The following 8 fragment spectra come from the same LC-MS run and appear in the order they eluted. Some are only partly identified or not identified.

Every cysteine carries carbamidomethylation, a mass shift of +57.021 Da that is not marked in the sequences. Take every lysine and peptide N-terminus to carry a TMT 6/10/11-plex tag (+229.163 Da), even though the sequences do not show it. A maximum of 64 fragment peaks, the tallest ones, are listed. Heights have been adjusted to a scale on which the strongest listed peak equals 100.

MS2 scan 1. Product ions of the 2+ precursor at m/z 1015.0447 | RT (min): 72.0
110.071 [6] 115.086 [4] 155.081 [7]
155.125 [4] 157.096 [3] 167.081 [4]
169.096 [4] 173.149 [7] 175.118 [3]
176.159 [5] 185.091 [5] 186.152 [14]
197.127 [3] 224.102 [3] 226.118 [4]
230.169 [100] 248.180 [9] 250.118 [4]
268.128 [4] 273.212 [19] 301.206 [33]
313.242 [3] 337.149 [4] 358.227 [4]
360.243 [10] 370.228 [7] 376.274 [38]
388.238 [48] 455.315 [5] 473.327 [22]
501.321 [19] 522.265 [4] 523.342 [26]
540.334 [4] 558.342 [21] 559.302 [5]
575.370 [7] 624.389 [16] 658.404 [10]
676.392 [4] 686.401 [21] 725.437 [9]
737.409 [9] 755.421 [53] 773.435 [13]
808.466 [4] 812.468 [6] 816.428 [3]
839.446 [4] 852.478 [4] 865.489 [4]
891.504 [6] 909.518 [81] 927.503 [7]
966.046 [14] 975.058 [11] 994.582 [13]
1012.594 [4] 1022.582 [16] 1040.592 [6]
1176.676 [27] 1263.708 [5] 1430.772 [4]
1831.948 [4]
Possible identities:
1. ASIGQS(ph)PGLPSTTFK, probability 0.99
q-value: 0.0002
From protein: Regulation of nuclear pre-mRNA domain-containing protein 2 (RPRD2, Q5VT52)
Ion assignments: 155.081 -> internal PG; 157.096 -> internal PS-CO; 167.081 -> internal PS-H2O; 185.091 -> internal PS; 230.169 -> intact tag; 273.212 -> a1; 301.206 -> b1; 360.243 -> a2; 370.228 -> b2-H2O; 376.274 -> y1; 388.238 -> b2; 473.327 -> a3; 501.321 -> b3; 523.342 -> y2; 540.334 -> b4-H2O; 558.342 -> b4; 624.389 -> y3; 658.404 -> a5; 686.401 -> b5; 725.437 -> y4; 755.421 -> b6-H3PO4; 812.468 -> y5; 852.478 -> b7-H3PO4; 891.504 -> y6-H2O; 909.518 -> y6; 966.046 -> prec-H3PO4++; 1022.582 -> b9-H3PO4; 1176.676 -> y9; 1430.772 -> y12-H3PO4

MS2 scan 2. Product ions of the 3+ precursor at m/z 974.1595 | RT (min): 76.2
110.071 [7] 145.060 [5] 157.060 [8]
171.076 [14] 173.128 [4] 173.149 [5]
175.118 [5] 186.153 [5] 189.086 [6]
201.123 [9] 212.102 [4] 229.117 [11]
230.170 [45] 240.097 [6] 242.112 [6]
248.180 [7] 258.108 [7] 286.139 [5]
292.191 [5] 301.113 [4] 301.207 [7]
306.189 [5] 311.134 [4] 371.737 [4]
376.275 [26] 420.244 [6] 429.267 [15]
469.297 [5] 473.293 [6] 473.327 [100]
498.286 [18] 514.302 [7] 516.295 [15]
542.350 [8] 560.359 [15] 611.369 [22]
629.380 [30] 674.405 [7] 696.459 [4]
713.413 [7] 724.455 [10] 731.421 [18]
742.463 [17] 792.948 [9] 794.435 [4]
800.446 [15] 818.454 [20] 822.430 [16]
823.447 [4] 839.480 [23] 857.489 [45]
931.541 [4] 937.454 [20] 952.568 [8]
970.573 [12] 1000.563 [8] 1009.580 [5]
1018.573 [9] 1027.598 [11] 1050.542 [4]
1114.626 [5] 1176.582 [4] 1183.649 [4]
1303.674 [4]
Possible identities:
1. AQSLIDLGSS(ph)SSTSSTASLSGNSPK, probability 0.25
2. AQSLIDLGSSSSTSS(ph)TASLSGNSPK, probability 0.15
3. AQSLIDLGSSSS(ph)TSSTASLSGNSPK, probability 0.10
4. AQSLIDLGSSSSTS(ph)STASLSGNSPK, probability 0.10
The doubt is over which residue is modified.
Ion assignments for the leading candidate: 145.060 -> internal GS; 171.076 -> internal ST-H2O; 173.128 -> internal SL-CO; 189.086 -> internal ST; 201.123 -> internal SL; 229.117 -> internal ID; 230.170 -> intact tag; 286.139 -> internal DLG; 301.207 -> b1; 376.275 -> y1; 429.267 -> b2; 473.327 -> y2; 498.286 -> b3-H2O; 516.295 -> b3; 542.350 -> y3-H2O; 560.359 -> y3; 611.369 -> b4-H2O; 629.380 -> b4; 674.405 -> y4; 713.413 -> y5-H2O; 724.455 -> b5-H2O; 731.421 -> y5; 742.463 -> b5; 800.446 -> y6-H2O; 818.454 -> y6; 839.480 -> b6-H2O; 857.489 -> b6; 931.541 -> y7; 952.568 -> b7-H2O; 970.573 -> b7; 1000.563 -> y8-H2O; 1009.580 -> b8-H2O; 1018.573 -> y8; 1027.598 -> b8; 1114.626 -> b9; 1183.649 -> b10-H3PO4

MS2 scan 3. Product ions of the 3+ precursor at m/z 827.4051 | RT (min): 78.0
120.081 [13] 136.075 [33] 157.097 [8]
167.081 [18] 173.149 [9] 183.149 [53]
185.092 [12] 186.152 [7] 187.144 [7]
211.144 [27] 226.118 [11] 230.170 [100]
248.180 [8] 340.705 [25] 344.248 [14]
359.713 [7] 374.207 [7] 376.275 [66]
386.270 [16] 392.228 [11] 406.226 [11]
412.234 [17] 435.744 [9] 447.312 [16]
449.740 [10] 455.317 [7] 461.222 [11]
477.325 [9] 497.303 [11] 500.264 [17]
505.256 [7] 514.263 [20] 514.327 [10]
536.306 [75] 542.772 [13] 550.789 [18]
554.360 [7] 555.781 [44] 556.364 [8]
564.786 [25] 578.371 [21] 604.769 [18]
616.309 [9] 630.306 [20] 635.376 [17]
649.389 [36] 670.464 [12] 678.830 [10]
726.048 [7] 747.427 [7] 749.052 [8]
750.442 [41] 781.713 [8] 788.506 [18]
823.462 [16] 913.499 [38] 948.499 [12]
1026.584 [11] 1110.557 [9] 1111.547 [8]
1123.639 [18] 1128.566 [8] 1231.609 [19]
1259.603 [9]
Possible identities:
1. RQPS(ph)MSETMPLYTLCK, probability 0.90
From protein: RNA polymerase II subunit A C-terminal domain phosphatase (CTDP1, Q9Y5B0)
Ion assignments: 136.075 -> Imm-Y; 183.149 -> internal PL-CO; 211.144 -> internal PL; 226.118 -> internal QP; 230.170 -> intact tag; 340.705 -> b4-H3PO4++; 374.207 -> internal PLY; 376.275 -> y1; 386.270 -> b1; 406.226 -> b5-H3PO4++; 449.740 -> b6-H3PO4++; 497.303 -> b2-NH3; 514.263 -> b7-H3PO4++; 514.327 -> b2; 536.306 -> y2; 564.786 -> b8-H3PO4++; 604.769 -> b8-H2O++; 630.306 -> b9-H3PO4++; 649.389 -> y3; 678.830 -> b10-H3PO4++; 750.442 -> y4; 913.499 -> y5; 1026.584 -> y6; 1123.639 -> y7; 1128.566 -> b8-H3PO4; 1259.603 -> b9-H3PO4

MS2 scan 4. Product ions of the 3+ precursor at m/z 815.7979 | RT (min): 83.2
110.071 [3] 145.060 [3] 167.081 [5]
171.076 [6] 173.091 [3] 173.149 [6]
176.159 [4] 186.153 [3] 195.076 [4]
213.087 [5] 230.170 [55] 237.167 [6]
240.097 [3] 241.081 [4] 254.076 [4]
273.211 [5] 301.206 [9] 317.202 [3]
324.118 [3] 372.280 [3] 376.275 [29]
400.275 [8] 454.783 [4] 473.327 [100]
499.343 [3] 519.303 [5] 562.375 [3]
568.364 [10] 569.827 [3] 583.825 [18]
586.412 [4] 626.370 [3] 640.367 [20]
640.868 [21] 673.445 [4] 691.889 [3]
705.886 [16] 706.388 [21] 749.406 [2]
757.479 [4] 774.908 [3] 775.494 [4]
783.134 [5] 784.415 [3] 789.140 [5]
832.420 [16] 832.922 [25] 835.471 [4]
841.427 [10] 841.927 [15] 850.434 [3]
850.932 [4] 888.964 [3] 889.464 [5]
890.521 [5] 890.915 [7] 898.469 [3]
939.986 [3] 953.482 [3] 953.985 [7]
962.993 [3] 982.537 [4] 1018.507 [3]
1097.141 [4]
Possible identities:
1. AVVS(ph)PPKFVFGSESVK, probability 0.99
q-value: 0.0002
Ion assignments: 230.170 -> intact tag; 273.211 -> a1; 301.206 -> b1; 372.280 -> a2; 376.275 -> y1; 400.275 -> b2; 499.343 -> b3; 562.375 -> y3; 568.364 -> b4-H3PO4; 783.134 -> prec-H3PO4+++; 835.471 -> y6; 890.521 -> y12++; 982.537 -> y7

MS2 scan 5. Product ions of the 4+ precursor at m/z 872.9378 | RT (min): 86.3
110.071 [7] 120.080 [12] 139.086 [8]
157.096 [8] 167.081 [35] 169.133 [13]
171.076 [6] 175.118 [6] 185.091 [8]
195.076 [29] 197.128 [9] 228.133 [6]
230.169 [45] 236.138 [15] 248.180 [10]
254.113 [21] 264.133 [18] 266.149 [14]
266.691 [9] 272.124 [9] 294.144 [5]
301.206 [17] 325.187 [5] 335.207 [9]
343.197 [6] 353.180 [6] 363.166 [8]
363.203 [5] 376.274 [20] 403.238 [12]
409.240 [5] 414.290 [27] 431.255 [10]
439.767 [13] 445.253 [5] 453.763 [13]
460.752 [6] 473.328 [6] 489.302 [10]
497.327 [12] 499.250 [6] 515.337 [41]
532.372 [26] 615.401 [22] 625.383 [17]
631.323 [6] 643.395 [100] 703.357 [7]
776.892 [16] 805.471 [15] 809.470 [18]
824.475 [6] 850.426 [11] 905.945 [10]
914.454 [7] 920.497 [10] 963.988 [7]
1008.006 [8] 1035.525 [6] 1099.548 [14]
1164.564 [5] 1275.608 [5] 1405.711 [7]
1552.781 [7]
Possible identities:
1. ALTQPS(ph)PVSTPSSVQFFLQEDDSADRK, probability 0.90
2. ALTQPSPVST(ph)PSSVQFFLQEDDSADRK, probability 0.05
The doubt is over which residue is modified.
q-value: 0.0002
From protein: Anion exchange protein 2 (SLC4A2, P04920)
Ion assignments for the leading candidate: 120.080 -> Imm-F; 157.096 -> internal PS-CO; 167.081 -> internal PS-H2O; 169.133 -> internal PV-CO; 185.091 -> internal PS; 197.128 -> internal PV; 228.133 -> internal VQ; 230.169 -> intact tag; 254.113 -> internal PSS-H2O; 266.691 -> y2++; 272.124 -> internal PSS; 301.206 -> b1; 325.187 -> internal LTQ-H2O; 343.197 -> internal LTQ; 376.274 -> y1; 403.238 -> y5++; 414.290 -> b2; 460.752 -> y6++; 497.327 -> b3-H2O; 499.250 -> internal PSSVQ; 515.337 -> b3; 532.372 -> y2; 615.401 -> a4; 625.383 -> b4-H2O; 643.395 -> b4; 703.357 -> y10++; 776.892 -> y11++; 805.471 -> y5; 809.470 -> b6-H3PO4; 850.426 -> y12++; 905.945 -> y13-NH3++; 914.454 -> y13++; 920.497 -> y6; 963.988 -> y14++; 1035.525 -> y7; 1099.548 -> y17++; 1164.564 -> y8; 1275.608 -> y9-NH3; 1405.711 -> y10; 1552.781 -> y11

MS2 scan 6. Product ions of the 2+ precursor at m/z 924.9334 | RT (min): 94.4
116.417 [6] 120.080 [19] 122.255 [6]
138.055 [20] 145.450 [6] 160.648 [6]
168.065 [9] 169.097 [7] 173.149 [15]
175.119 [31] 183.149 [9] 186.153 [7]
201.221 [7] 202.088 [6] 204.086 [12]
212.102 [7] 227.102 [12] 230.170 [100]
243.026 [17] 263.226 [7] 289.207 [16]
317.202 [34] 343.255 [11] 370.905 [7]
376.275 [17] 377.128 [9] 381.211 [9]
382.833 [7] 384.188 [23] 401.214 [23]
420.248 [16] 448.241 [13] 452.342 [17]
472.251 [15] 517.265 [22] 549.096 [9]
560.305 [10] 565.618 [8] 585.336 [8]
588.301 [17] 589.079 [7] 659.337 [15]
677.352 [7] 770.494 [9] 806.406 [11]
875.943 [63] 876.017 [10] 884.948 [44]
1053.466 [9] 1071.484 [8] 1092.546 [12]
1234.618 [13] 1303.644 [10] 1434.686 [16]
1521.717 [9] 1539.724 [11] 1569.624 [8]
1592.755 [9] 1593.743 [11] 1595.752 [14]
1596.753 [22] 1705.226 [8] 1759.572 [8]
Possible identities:
1. SMS(ph)AAFCSLLAPER, probability 0.99
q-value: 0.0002
From protein: Ras and Rab interactor 1 (RIN1, Q13671)
Ion assignments: 120.080 -> Imm-F; 169.097 -> internal AP; 175.119 -> y1; 227.102 -> internal PE; 230.170 -> intact tag; 289.207 -> a1; 317.202 -> b1; 384.188 -> y3-NH3; 401.214 -> y3; 420.248 -> a2; 448.241 -> b2; 472.251 -> y4; 517.265 -> b3-H3PO4; 585.336 -> y5; 588.301 -> b4-H3PO4; 659.337 -> b5-H3PO4; 806.406 -> b6-H3PO4; 875.943 -> prec-H3PO4++; 1053.466 -> b8-H3PO4; 1092.546 -> y9; 1234.618 -> y11; 1303.644 -> y12-H3PO4; 1434.686 -> y13-H3PO4

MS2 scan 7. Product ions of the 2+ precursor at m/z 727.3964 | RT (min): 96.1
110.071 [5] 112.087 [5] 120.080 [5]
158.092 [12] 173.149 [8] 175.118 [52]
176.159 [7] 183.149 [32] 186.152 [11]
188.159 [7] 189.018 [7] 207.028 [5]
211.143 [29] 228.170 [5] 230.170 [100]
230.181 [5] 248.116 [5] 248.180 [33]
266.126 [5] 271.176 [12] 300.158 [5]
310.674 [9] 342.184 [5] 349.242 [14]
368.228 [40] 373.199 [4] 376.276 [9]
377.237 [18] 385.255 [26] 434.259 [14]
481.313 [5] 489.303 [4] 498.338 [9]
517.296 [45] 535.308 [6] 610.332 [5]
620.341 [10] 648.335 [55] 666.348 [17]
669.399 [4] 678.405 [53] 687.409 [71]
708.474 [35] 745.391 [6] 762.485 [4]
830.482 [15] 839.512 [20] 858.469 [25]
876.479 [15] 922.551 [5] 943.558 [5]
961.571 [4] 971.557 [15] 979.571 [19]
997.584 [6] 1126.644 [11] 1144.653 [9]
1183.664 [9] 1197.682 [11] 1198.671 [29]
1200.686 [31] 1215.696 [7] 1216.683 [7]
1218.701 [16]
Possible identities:
1. FGT(ph)MPLLPIR, probability 0.99
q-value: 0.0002
From protein: Arf-GAP with Rho-GAP domain, ANK repeat and PH domain-containing protein 3 (ARAP3, Q8WWN8)
Ion assignments: 112.087 -> Imm-R-NH3; 120.080 -> Imm-F; 158.092 -> y1-NH3; 175.118 -> y1; 183.149 -> internal PL-CO; 211.143 -> internal PL; 230.170 -> intact tag; 271.176 -> y2-NH3; 342.184 -> internal MPL; 349.242 -> a1; 368.228 -> y3-NH3; 377.237 -> b1; 385.255 -> y3; 434.259 -> b2; 481.313 -> y4-NH3; 498.338 -> y4; 517.296 -> b3-H3PO4; 648.335 -> b4-H3PO4; 678.405 -> prec-H3PO4++; 708.474 -> y6; 745.391 -> b5-H3PO4; 839.512 -> y7; 858.469 -> b6-H3PO4; 922.551 -> y8-H3PO4; 971.557 -> b7-H3PO4; 979.571 -> y9-H3PO4

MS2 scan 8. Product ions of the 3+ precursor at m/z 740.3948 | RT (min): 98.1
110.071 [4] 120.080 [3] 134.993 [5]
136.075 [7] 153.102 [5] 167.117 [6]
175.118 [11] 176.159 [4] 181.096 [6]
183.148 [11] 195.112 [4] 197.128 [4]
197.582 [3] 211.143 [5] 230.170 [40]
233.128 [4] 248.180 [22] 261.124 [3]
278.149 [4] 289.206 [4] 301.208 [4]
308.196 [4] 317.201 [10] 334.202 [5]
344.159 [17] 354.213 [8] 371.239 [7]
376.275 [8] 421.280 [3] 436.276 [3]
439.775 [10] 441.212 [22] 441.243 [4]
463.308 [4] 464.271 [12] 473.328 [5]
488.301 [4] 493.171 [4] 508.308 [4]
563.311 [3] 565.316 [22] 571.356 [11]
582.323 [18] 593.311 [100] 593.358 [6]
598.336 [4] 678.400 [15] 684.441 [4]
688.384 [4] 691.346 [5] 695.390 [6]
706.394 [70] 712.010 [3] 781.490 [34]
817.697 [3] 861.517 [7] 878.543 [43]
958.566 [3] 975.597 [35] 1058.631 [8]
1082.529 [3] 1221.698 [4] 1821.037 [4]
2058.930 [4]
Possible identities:
1. SFELPPYT(ph)PPPILSPVR, probability 0.98
From protein: Mitotic deacetylase-associated SANT domain protein (MIDEAS, Q6PJG2)
Ion assignments: 120.080 -> Imm-F; 136.075 -> Imm-Y; 167.117 -> internal PP-CO; 175.118 -> y1; 183.148 -> internal LP-CO; 195.112 -> internal PP; 197.128 -> internal PV; 211.143 -> internal LP; 230.170 -> intact tag; 233.128 -> internal PY-CO; 261.124 -> internal PY; 289.206 -> a1; 308.196 -> internal LPP; 317.201 -> b1; 354.213 -> y3-NH3; 371.239 -> y3; 421.280 -> internal PPIL; 436.276 -> a2; 439.775 -> y8++; 441.243 -> y4-NH3; 464.271 -> b2; 488.301 -> y9++; 508.308 -> internal PPILS; 565.316 -> a3; 571.356 -> y5; 593.311 -> b3; 678.400 -> a4; 684.441 -> y6; 688.384 -> b4-H2O; 706.394 -> b4; 781.490 -> y7; 861.517 -> y8-NH3; 878.543 -> y8; 958.566 -> y9-NH3; 975.597 -> y9; 1058.631 -> y10-H3PO4; 1221.698 -> y11-H3PO4

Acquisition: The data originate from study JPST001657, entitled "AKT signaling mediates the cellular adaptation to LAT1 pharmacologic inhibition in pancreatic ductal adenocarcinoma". Source organism: Homo sapiens. Enzyme: trypsin. Which instrument? Q Exactive.